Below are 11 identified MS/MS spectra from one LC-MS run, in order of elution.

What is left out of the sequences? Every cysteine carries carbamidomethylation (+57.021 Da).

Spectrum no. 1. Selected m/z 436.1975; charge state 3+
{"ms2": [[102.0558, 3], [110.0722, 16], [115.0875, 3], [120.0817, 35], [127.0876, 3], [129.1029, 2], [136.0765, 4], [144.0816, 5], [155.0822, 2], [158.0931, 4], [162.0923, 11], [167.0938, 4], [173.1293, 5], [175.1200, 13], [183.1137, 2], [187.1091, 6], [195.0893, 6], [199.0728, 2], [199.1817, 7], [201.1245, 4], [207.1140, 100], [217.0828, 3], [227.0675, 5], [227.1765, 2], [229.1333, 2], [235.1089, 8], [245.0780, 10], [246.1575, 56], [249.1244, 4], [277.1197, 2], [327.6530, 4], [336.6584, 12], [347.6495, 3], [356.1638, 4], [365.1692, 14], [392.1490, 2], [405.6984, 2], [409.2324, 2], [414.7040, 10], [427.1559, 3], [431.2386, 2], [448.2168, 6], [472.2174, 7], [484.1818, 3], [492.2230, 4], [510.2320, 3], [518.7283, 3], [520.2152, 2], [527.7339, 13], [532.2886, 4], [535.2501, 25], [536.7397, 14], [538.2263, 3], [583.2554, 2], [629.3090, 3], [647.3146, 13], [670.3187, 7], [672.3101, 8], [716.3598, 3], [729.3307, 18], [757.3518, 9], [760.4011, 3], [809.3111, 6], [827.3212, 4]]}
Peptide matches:
1. SFEDVGHSSDAR - 0.99
Bond coverage: 9 of 11; Organism: Homo sapiens; Measured neutral mass: 1305.571 Da; Order not shown by the fragments: S1-F2, S9-D10
Peak labels:
imm. E 102.0558
imm. H 110.0722
imm. F 120.0817
y_1-NH3 158.0931
GH-CO internal 167.0938
y_1 175.1200
GH internal 195.0893
a_2 207.1140
ED-CO internal 217.0828
ED-H2O internal 227.0675
y_2-NH3 229.1333
b_2 235.1089
ED internal 245.0780
y_2 246.1575
FE-CO internal 249.1244
FE internal 277.1197
y_6-H2O++ 327.6530
y_6++ 336.6584
y_7-H2O++ 356.1638
y_7++ 365.1692
FED internal 392.1490
y_8-H2O++ 405.6984
y_8++ 414.7040
y_4 448.2168
y_9++ 472.2174
y_10-H2O++ 527.7339
y_5 535.2501
y_10++ 536.7397
y_6 672.3101
y_7 729.3307

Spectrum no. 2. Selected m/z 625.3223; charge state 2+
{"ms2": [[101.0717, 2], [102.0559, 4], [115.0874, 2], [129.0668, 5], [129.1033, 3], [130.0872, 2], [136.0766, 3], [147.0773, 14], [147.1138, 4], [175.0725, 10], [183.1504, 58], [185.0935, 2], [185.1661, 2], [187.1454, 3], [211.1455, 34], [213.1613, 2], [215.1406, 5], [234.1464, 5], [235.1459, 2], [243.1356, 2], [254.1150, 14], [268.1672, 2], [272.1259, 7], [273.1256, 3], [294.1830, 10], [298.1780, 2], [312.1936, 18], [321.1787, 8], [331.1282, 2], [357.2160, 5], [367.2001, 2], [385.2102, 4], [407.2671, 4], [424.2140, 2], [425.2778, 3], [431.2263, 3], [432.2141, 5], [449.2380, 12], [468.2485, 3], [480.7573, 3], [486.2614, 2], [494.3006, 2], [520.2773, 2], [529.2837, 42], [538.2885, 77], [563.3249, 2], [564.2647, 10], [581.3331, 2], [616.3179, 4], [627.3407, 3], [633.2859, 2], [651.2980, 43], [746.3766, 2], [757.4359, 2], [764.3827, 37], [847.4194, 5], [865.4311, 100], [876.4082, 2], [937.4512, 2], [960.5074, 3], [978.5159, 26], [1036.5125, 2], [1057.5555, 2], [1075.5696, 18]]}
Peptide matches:
1. SSPLTLSDQSSK - 0.99
Bond coverage: 10 of 11; Organism: Homo sapiens; Measured neutral mass: 1248.630 Da; Order not shown by the fragments: none
Peak labels:
imm. Q 101.0717
y_1-H2O 129.1033
y_1-NH3 130.0872
a_2 147.0773
y_1 147.1138
b_2 175.0725
PL-CO internal 183.1504
SP internal 185.0935
LT-CO internal 187.1454
PL internal 211.1455
LT internal 215.1406
y_2 234.1464
b_3-H2O 254.1150
b_3 272.1259
PLT-H2O internal 294.1830
SPL internal 298.1780
PLT internal 312.1936
y_3 321.1787
SDQ internal 331.1282
a_4 357.2160
b_4-H2O 367.2001
b_4 385.2102
y_8-H2O++ 424.2140
PLTL internal 425.2778
y_4-H2O 431.2263
y_4-NH3 432.2141
y_4 449.2380
b_5-H2O 468.2485
y_9-H2O++ 480.7573
b_5 486.2614
y_10-H2O++ 529.2837
y_10++ 538.2885
y_5 564.2647
b_6-H2O 581.3331
p-H2O++ 616.3179
PLTLSD internal 627.3407
y_6-H2O 633.2859
y_6 651.2980
y_7-H2O 746.3766
y_7 764.3827
y_8-H2O 847.4194
y_8 865.4311
y_9-H2O 960.5074
y_9 978.5159
y_10-H2O 1057.5555
y_10 1075.5696

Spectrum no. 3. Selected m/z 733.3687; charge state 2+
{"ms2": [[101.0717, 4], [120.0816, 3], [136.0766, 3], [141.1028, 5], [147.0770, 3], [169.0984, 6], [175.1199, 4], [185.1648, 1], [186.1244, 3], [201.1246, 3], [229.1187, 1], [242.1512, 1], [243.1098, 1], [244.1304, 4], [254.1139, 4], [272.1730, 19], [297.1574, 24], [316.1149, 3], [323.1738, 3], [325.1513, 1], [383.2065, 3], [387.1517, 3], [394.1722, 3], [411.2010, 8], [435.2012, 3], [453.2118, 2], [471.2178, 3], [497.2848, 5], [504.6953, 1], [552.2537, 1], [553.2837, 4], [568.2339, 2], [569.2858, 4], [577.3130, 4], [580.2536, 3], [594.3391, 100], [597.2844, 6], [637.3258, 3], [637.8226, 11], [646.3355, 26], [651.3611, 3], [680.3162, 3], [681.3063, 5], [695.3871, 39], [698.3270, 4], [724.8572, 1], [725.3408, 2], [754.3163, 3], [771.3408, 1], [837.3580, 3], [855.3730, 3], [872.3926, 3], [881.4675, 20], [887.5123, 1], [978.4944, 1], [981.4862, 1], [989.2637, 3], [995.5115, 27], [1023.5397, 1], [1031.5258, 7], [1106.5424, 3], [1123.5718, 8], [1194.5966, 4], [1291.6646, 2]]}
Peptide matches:
1. SSPAQNWTPPQPR - 0.99
Bond coverage: 10 of 12; Organism: Homo sapiens; Measured neutral mass: 1464.723 Da; Order not shown by the fragments: P10-Q11
Peak labels:
imm. Q 101.0717
PA-CO internal 141.1028
a_2 147.0770
PA internal 169.0984
y_1 175.1199
QN internal 243.1098
a_3 244.1304
b_3-H2O 254.1139
y_2 272.1730
PAQ internal 297.1574
PPQ internal 323.1738
b_4-H2O 325.1513
y_3-NH3 383.2065
PAQN internal 411.2010
b_5-H2O 453.2118
b_5 471.2178
y_4 497.2848
y_9-H2O++ 553.2837
b_6-NH3 568.2339
y_5-NH3 577.3130
y_5 594.3391
PAQNW internal 597.2844
y_11-H2O++ 637.3258
y_11-NH3++ 637.8226
y_11++ 646.3355
y_6 695.3871
PAQNWT internal 698.3270
p-NH3++ 724.8572
b_7-NH3 754.3163
b_7 771.3408
b_8-NH3 855.3730
b_8 872.3926
y_7 881.4675
y_8-NH3 978.4944
y_8 995.5115
y_9-NH3 1106.5424
y_9 1123.5718
y_10 1194.5966
y_11 1291.6646

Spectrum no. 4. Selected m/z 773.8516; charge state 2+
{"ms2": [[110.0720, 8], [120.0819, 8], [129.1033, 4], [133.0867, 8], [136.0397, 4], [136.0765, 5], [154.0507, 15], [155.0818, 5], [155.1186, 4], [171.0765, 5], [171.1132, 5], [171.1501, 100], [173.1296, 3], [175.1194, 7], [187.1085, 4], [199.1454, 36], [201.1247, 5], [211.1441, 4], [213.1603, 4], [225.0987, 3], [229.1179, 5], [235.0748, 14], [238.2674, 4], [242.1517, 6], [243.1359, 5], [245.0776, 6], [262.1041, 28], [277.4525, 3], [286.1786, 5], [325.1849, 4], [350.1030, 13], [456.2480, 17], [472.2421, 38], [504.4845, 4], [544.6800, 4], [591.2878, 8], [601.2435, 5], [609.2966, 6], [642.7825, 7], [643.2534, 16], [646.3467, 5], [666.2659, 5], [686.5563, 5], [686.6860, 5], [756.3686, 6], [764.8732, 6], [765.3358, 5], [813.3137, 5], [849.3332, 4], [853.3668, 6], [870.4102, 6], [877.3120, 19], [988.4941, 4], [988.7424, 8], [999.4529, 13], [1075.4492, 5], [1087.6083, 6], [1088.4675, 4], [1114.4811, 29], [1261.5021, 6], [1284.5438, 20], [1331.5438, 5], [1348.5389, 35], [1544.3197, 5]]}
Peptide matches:
1. VVSM(+15.99)DENFHPLNE - 0.99
Bond coverage: 9 of 12; Organism: Homo sapiens; Measured neutral mass: 1545.689 Da; Order not shown by the fragments: P10-L11, N12-E13
Peak labels:
imm. H 110.0720
imm. F 120.0819
a_2 171.1501
VS internal 187.1085
b_2 199.1454
PL internal 211.1441
SM(+15.99) internal 235.0748
y_2-NH3 245.0776
y_2 262.1041
b_3 286.1786
PLN internal 325.1849
SM(+15.99)D internal 350.1030
y_4 472.2421
y_5-H2O 591.2878
y_5 609.2966
y_11-NH3++ 666.2659
y_6 756.3686
p-NH3++ 765.3358
y_7 870.4102
y_8 999.4529
b_9 1075.4492
y_9 1114.4811
y_10 1261.5021
y_11-CH4SO 1284.5438
y_11-NH3 1331.5438
y_11 1348.5389

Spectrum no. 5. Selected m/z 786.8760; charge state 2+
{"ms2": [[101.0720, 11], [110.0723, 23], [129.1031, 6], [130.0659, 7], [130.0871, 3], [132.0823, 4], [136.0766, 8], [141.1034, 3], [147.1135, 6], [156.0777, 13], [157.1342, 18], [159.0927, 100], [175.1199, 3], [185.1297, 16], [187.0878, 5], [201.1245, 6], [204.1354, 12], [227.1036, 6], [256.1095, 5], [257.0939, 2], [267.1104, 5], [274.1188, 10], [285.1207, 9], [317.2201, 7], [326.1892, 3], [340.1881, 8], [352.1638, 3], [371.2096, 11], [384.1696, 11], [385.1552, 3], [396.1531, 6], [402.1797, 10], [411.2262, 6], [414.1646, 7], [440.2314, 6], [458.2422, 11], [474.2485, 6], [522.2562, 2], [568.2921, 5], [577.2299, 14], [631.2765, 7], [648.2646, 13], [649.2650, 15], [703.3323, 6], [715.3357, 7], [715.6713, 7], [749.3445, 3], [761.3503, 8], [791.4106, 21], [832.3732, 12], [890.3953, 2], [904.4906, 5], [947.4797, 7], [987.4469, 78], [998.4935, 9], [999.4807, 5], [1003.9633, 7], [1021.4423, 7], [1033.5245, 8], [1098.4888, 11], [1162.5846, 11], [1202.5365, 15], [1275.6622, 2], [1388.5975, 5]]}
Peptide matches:
1. AIWSQPELAYEEH - 0.99
Bond coverage: 11 of 12; Organism: Homo sapiens; Measured neutral mass: 1571.737 Da; Order not shown by the fragments: A1-I2
Peak labels:
imm. Q 101.0720
imm. H 110.0723
imm. Y 136.0766
y_1 156.0777
a_2 157.1342
imm. W 159.0927
b_2 185.1297
PE internal 227.1036
WS-H2O internal 256.1095
y_2-H2O 267.1104
WS internal 274.1188
y_2 285.1207
PEL internal 340.1881
b_3 371.2096
WSQ-H2O internal 384.1696
y_3-H2O 396.1531
WSQ internal 402.1797
PELA internal 411.2262
y_3 414.1646
b_4-H2O 440.2314
b_4 458.2422
b_5-H2O 568.2921
y_4 577.2299
y_5 648.2646
PELAYE internal 703.3323
y_6 761.3503
y_7 890.3953
y_8 987.4469
y_9-NH3 1098.4888
y_10 1202.5365

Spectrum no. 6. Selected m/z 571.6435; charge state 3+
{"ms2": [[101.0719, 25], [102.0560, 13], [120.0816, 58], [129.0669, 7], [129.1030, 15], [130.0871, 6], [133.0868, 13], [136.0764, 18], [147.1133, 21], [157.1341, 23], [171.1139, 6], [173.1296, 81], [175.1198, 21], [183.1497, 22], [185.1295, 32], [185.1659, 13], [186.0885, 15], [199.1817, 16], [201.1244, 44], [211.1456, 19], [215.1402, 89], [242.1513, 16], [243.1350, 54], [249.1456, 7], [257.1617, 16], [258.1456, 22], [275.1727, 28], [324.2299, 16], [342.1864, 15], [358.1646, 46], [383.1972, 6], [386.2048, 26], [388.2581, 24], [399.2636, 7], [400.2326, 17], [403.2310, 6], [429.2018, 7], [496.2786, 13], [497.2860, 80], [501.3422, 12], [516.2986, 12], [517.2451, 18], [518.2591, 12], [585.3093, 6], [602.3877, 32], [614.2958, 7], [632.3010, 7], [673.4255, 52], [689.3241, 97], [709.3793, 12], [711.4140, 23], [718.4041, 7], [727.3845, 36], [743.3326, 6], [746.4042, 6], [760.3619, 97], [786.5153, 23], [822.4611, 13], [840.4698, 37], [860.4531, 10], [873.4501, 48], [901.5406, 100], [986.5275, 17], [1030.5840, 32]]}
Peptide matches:
1. SLGQMPIIIAGNDQQK - 0.99
Bond coverage: 14 of 15; Organism: Homo sapiens; Measured neutral mass: 1711.909 Da; Order not shown by the fragments: S1-L2
Peak labels:
imm. Q 101.0719
y_1-H2O 129.1030
y_1-NH3 130.0871
y_1 147.1133
a_2 173.1296
b_2 201.1244
IAG internal 242.1513
y_2-H2O 257.1617
b_3 258.1456
y_2 275.1727
PII internal 324.2299
MPI internal 342.1864
b_4 386.2048
y_3 403.2310
b_5 517.2451
y_4 518.2591
b_6 614.2958
y_5 632.3010
y_6 689.3241
b_7-H2O 709.3793
b_7 727.3845
y_7-NH3 743.3326
y_7 760.3619
b_8-H2O 822.4611
b_8 840.4698
y_8 873.4501
y_9 986.5275

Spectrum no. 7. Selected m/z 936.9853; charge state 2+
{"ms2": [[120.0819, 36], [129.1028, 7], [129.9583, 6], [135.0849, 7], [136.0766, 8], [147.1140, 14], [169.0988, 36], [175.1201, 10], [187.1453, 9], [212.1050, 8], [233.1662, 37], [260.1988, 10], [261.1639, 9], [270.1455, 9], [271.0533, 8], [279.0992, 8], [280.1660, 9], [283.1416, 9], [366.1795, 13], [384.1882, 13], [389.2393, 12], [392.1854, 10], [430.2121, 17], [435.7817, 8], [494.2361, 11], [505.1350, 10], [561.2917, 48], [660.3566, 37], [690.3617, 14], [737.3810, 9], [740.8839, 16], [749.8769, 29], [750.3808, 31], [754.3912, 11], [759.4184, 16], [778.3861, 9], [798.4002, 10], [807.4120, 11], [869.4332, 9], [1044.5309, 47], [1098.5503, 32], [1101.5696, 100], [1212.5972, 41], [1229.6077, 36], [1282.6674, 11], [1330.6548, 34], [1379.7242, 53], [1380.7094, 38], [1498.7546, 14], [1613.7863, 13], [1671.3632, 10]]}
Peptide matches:
1. FIGGPATQGPGMVVGDELK - 0.99
Bond coverage: 13 of 18; Organism: Homo sapiens; Measured neutral mass: 1871.956 Da; Order not shown by the fragments: F1-I2, P5-A6, P10-M12, G15-D16
Peak labels:
imm. F 120.0819
y_1-H2O 129.1028
y_1 147.1140
PA internal 169.0988
GGP internal 212.1050
a_2 233.1662
y_2 260.1988
b_2 261.1639
PAT internal 270.1455
QGP internal 283.1416
TQGP internal 384.1882
y_3 389.2393
y_5 561.2917
y_6 660.3566
y_15-H2O++ 740.8839
y_15++ 749.8769
y_15++ M+1 750.3808
b_8-H2O 754.3912
y_7 759.4184
y_16++ 778.3861
y_17-NH3++ 798.4002
y_10 1044.5309
y_11 1101.5696
y_12-NH3 1212.5972
y_12 1229.6077
y_13 1330.6548
y_15 1498.7546
b_17 1613.7863

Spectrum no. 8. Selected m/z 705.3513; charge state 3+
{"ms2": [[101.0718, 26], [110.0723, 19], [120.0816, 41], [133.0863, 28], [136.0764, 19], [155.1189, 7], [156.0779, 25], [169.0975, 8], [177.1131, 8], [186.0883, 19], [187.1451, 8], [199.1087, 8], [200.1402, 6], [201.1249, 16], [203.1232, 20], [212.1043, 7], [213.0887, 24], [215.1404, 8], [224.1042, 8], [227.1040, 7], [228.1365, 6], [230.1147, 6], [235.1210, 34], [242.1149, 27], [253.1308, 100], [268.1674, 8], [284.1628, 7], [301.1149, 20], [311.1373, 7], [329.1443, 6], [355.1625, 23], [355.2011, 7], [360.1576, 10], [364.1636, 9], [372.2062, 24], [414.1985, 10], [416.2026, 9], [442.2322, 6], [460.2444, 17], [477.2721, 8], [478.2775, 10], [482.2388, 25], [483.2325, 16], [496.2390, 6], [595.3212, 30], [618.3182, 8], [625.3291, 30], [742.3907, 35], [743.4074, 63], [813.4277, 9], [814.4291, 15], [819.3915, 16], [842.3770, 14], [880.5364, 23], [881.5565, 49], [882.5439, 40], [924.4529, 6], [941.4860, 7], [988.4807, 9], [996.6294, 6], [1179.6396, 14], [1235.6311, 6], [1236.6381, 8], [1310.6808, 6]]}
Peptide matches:
1. ASTLSPDFPEQQAFLTQPH - 0.99
Bond coverage: 9 of 18; Organism: Homo sapiens; Measured neutral mass: 2113.032 Da; Order not shown by the fragments: A1-S5, P6-F8, P9-Q11, T16-Q17
Peak labels:
imm. Q 101.0718
imm. H 110.0723
imm. F 120.0816
y_1 156.0779
y_2-H2O 235.1210
b_3-H2O 242.1149
y_2 253.1308
PEQ internal 355.1625
b_4-H2O 355.2011
PDF internal 360.1576
y_3-NH3 364.1636
b_5-H2O 442.2322
b_5 460.2444
y_4 482.2388
y_5 595.3212
y_6 742.3907
y_7 813.4277
b_8 819.3915
y_8-NH3 924.4529
y_8 941.4860

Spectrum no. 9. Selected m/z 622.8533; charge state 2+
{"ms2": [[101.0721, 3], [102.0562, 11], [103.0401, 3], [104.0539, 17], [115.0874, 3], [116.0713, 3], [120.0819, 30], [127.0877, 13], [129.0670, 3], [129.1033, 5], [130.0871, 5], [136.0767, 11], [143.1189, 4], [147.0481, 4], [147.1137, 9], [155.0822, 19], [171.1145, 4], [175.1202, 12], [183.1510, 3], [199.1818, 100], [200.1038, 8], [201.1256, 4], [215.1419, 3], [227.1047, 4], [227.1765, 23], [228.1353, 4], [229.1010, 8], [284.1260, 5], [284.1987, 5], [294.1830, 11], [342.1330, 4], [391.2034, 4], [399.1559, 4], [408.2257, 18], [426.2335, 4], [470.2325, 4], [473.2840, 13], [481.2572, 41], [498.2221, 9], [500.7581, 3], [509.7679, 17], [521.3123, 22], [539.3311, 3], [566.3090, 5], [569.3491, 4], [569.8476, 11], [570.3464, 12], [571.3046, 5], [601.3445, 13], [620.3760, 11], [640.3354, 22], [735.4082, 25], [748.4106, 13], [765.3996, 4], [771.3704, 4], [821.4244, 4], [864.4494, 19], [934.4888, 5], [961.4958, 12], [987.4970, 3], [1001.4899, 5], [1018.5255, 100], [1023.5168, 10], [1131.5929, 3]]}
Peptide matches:
1. LIGPEDVINFK - 0.99
Bond coverage: 10 of 10; Organism: Homo sapiens; Measured neutral mass: 1243.692 Da; Order not shown by the fragments: none
Peak labels:
imm. E 102.0562
imm. F 120.0819
GP-CO internal 127.0877
y_1-H2O 129.1033
y_1-NH3 130.0871
IG-CO internal 143.1189
y_1 147.1137
GP internal 155.0822
IG internal 171.1145
a_2 199.1818
PE internal 227.1047
b_2 227.1765
IN internal 228.1353
GPE internal 284.1260
b_3 284.1987
y_2 294.1830
PED internal 342.1330
y_3-NH3 391.2034
GPED internal 399.1559
y_3 408.2257
y_8++ 481.2572
y_9-H2O++ 500.7581
y_9++ 509.7679
y_4 521.3123
y_10++ 566.3090
y_5 620.3760
y_6 735.4082
y_7 864.4494
b_9-NH3 934.4888
y_8 961.4958
y_9-NH3 1001.4899
y_9 1018.5255

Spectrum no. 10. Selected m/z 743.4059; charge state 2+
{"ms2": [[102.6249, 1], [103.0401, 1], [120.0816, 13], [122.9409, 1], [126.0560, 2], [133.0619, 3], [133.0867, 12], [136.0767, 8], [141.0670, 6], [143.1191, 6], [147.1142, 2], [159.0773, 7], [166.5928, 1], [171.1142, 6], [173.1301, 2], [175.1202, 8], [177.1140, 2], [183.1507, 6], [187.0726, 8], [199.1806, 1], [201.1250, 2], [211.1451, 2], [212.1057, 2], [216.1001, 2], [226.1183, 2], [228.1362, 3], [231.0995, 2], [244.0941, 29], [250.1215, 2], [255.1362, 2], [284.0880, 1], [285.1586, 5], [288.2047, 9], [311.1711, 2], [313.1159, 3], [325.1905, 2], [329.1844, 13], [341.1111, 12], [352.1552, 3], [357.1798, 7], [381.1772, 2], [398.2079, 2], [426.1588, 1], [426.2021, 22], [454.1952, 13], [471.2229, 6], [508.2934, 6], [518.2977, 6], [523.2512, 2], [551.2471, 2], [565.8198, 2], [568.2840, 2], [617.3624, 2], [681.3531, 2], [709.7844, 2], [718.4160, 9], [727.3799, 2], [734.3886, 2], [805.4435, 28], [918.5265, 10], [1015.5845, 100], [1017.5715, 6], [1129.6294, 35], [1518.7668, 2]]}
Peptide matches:
1. N(+0.98)AGLNPISTVTELR - 0.99
Bond coverage: 11 of 13; Organism: Homo sapiens; Measured neutral mass: 1484.797 Da; Order not shown by the fragments: N1-A2, T11-E12
Peak labels:
GL-CO internal 143.1191
a_2 159.0773
GL internal 171.1142
IS-CO internal 173.1301
y_1 175.1202
PI-CO internal 183.1507
b_2 187.0726
IS internal 201.1250
PI internal 211.1451
NP internal 212.1057
a_3 216.1001
LN internal 228.1362
TE internal 231.0995
b_3 244.0941
GLN internal 285.1586
y_2 288.2047
LNP internal 325.1905
a_4 329.1844
b_4 357.1798
b_5-NH3 454.1952
b_5 471.2229
y_9++ 508.2934
y_4 518.2977
b_6-NH3 551.2471
b_6 568.2840
y_5 617.3624
b_7 681.3531
y_6 718.4160
p-H2O++ 734.3886
y_7 805.4435
y_8 918.5265
y_9 1015.5845
y_10 1129.6294

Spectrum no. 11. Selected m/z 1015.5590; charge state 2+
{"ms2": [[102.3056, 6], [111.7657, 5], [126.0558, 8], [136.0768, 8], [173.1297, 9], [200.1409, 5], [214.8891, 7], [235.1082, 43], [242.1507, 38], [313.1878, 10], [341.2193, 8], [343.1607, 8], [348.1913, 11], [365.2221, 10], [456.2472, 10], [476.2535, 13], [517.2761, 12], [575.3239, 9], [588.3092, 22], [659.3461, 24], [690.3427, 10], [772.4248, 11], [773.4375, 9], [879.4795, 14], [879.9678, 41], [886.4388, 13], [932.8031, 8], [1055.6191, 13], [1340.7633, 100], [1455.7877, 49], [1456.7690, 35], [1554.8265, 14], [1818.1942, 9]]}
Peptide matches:
1. YALQVDPSTGLLIAAGGGGAAK - 0.90
Bond coverage: 10 of 21; Organism: Homo sapiens; Measured neutral mass: 2029.103 Da; Order not shown by the fragments: Y1-A2, P7-T9, G10-L12, G16-K22
Peak labels:
imm. Y 136.0768
y_2-H2O 200.1409
b_2 235.1082
LQ internal 242.1507
ALQ internal 313.1878
LQV internal 341.2193
QVD internal 343.1607
b_3 348.1913
LQVD internal 456.2472
b_4 476.2535
y_7 517.2761
b_5 575.3239
y_8 588.3092
y_9 659.3461
b_6 690.3427
y_10 772.4248
y_13 1055.6191
y_16 1340.7633
y_17 1455.7877
y_18 1554.8265

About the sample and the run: The sample was taken from Homo sapiens. Fragmented by HCD.